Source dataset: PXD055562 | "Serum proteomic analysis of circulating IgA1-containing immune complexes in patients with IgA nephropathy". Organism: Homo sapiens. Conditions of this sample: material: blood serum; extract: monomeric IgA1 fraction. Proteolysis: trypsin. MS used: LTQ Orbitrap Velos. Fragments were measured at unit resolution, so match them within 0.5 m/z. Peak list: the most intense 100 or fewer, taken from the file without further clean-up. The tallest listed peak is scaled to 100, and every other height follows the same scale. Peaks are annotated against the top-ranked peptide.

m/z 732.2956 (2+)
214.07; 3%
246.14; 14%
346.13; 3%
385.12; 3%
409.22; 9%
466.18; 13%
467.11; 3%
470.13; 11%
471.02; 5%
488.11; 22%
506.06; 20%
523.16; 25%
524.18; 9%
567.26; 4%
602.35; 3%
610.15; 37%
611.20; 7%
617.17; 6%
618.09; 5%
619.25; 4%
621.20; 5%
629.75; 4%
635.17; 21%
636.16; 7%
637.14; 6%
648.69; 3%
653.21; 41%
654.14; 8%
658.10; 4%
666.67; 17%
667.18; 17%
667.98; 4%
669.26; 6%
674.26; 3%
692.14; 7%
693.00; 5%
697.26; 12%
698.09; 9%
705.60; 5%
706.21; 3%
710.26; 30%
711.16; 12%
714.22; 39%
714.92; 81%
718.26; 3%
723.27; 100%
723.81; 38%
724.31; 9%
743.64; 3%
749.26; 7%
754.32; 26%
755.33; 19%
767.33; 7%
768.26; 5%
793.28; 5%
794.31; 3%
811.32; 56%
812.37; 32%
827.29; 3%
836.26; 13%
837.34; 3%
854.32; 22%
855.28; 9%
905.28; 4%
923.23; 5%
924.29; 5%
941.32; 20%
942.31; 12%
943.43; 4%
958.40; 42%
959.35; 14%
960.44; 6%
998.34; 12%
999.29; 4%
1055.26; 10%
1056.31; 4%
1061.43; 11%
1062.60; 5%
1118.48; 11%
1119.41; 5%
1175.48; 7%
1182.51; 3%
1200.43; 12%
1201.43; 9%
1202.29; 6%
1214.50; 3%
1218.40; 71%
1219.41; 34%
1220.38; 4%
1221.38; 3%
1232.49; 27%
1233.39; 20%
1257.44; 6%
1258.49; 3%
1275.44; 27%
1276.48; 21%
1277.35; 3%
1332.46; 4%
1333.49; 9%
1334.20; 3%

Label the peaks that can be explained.
246.14 y3, 409.22 y4, 466.18 y5, 523.16 y6, 610.15 y7, 697.26 y8, 754.32 y9, 811.32 y10, 958.40 y11, 1061.43 y12, 1118.48 y13, 1175.48 y14, 1232.49 y15, 346.13 b5, 506.06 b7, 653.21 b8, 710.26 b9, 767.33 b10, 854.32 b11, 941.32 b12, 998.34 b13, 1055.26 b14, 1218.40 b15, 1275.44 b16, 1332.46 b17, 793.28 y10-H2O, 1214.50 y15-H2O, 214.07 b3-H2O, 385.12 b6-H2O, 488.11 b7-H2O, 635.17 b8-H2O, 692.14 b9-H2O, 749.26 b10-H2O, 836.26 b11-H2O, 923.23 b12-H2O, 1200.43 b15-H2O, 1257.44 b16-H2O, 723.27 precursor-H2O²⁺, 467.11 y5+i, 524.18 y6+i, 611.20 y7+i, 654.14 b8+i, 711.16 b9+i, 794.31 y10-H2O+i, 812.37 y10+i, 837.34 b11-H2O+i, 855.28 b11+i, 942.31 b12+i, 959.35 y11+i, 999.29 b13+i, 1056.31 b14+i, 1062.60 y12+i, 1119.41 y13+i, 1201.43 b15-H2O+i, 1219.41 b15+i, 1233.39 y15+i, 1258.49 b16-H2O+i, 1276.48 b16+i

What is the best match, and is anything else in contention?
GSSGGGCFGGSSGGYGGL (confidence 99%)

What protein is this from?
Keratin, type I cytoskeletal 10 (KRT10, P13645), residues 60 to 77.

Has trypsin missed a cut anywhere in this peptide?
No missed sites.